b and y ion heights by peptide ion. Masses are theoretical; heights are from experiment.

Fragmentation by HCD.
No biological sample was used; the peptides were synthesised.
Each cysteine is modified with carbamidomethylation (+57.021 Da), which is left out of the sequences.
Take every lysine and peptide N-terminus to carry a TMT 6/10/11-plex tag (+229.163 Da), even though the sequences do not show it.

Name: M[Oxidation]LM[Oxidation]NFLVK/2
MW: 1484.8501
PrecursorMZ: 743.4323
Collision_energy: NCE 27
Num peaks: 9
376.276 100 y1
377.206 33 b1
475.344 33 y2
490.290 22 b2
588.428 22 y3
849.540 22 y5
996.575 11 y6
1011.521 11 b6
1109.659 11 y7

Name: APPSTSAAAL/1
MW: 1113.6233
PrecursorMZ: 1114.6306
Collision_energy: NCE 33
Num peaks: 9
301.207 30 b1
398.260 9 b2
582.345 4 b4
717.378 5 y8
770.425 9 b6
814.430 100 y9
841.462 11 b7
912.499 14 b8
983.536 10 b9

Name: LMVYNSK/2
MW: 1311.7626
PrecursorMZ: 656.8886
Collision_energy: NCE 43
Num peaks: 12
343.254 100 b1
376.276 28 y1
463.308 31 y2
474.295 95 b2
573.363 42 b3
577.351 27 y3
736.427 15 b4
740.414 28 y4
839.482 11 y5
850.469 10 b5
937.501 3 b6
970.523 11 y6

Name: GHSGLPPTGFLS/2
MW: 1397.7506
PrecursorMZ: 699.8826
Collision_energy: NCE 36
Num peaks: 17
110.071 1 H immonium
219.134 5 y2
287.192 1 b1
389.724 16 b6++
424.251 7 b2
438.250 2 b7++
488.774 3 b8++
511.283 5 b3
517.285 12 b9++
568.304 30 b4
590.819 3 b10++
621.324 2 y6
681.388 100 b5
718.377 19 y7
778.441 3 b6
1033.563 5 b9
1180.631 2 b10

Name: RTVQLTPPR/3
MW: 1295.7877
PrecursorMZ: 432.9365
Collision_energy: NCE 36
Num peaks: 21
175.119 78 y1
185.116 11 y3++
193.639 13 b1++
244.163 14 b2++
272.172 25 y2
293.697 11 b3++
357.727 81 b4++
369.224 100 y3
386.271 3 b1
414.269 63 b5++
464.793 87 b6++
487.319 5 b2
513.319 10 b7++
583.356 58 y5
586.387 22 b3
711.415 25 y6
714.446 25 b4
810.483 26 y7
827.530 10 b5
911.531 14 y8
928.578 8 b6

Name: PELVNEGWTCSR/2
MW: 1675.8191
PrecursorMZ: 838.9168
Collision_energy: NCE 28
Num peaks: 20
175.119 38 y1
262.151 15 y2
422.182 13 y3
456.266 100 b2
523.229 16 y4
569.350 68 b3
668.418 62 b4
709.309 10 y5
766.330 96 y6
782.461 32 b5
895.373 16 y7
911.504 59 b6
968.525 34 b7
1009.416 36 y8
1108.484 41 y9
1154.604 21 b8
1221.568 38 y10
1255.652 15 b9
1350.611 9 y11
1502.715 10 b11

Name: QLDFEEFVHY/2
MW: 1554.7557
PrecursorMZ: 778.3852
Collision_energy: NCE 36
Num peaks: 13
319.140 52 y2
358.229 14 b1
418.208 3 y3
471.313 9 b2
565.277 2 y4
586.340 42 b3
687.848 2 b9++
733.408 20 b4
862.451 38 b5
970.430 1 y7
991.493 100 b6
1138.562 62 b7
1237.630 22 b8

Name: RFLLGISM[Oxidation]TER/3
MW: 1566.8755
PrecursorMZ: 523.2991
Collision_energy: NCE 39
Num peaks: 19
175.119 100 y1
193.639 18 b1++
267.173 14 b2++
304.162 29 y2
323.716 14 b3++
380.258 11 b4++
386.271 7 b1
405.209 25 y3
408.768 46 b5++
465.310 29 b6++
508.826 43 b7++
518.279 18 y9++
552.245 4 y4
582.344 4 b8++
632.868 4 b9++
639.277 14 y5
646.424 14 b3
809.382 7 y7
816.529 18 b5